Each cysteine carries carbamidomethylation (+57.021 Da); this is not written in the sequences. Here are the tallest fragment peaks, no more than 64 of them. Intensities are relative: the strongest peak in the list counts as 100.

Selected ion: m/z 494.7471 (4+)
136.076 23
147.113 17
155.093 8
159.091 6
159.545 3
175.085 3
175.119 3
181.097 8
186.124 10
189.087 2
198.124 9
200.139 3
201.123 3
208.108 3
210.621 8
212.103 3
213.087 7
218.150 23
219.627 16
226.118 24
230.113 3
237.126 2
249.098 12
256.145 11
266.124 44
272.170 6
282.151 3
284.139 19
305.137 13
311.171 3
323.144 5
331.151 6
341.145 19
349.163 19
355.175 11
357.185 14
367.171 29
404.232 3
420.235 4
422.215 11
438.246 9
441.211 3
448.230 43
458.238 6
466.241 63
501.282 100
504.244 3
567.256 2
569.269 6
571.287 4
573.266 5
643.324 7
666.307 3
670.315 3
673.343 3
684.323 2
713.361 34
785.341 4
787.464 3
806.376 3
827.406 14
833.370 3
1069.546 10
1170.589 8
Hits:
1. HQTVPQN[Deamidated]TGGKNPDPWAK, 90%
2. HQTVPQ[Deamidated]NTGGKNPDPWAK, 5%
The fragments leave the site open.
Mods: deamidation on N7
Calculated monoisotopic mass: 1974.9548 Da
Backbone bonds with an ion: 12 of 17
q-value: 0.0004
Protein match: Serotransferrin (TF, P02787)
Residues: 554-571
Measured neutral mass: 1974.959 Da
Annotation for the leading candidate: y1 (147.113), y2 (218.150), y3 (404.232), y4 (501.282), y6 (713.361), y6^2+ (357.185), y7 (827.406), y10 (1069.546), y11 (1170.589), y14^3+ (504.244), b2 (266.124), b3 (367.171), b4 (466.241), b5^2+ (282.151), b7 (806.376), y2-H2O (200.139), y2-NH3 (201.123), b2-NH3 (249.098), b3-H2O (349.163), b3-H2O^2+ (175.085), b4-H2O (448.230), b6-H2O (673.343), a4 (438.246), int GK (186.124), int PQ-CO (198.124), int NP (212.103), int PD (213.087), int PQ (226.118), int QT (230.113), int PW-CO (256.145), int PW (284.139), int PQN[Deamidated] (341.145), int PWA (355.175), int PDPWA (567.256), imm(W) (159.091)

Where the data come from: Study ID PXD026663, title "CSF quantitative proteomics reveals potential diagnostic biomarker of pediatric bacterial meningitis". The specimen is from Homo sapiens. Conditions of this sample: material: cerebrospinal fluid. Digestion of the proteins employed trypsin. Instrument: Q Exactive. Fragment peaks have been charge-reduced to 1+ wherever their charge could be determined.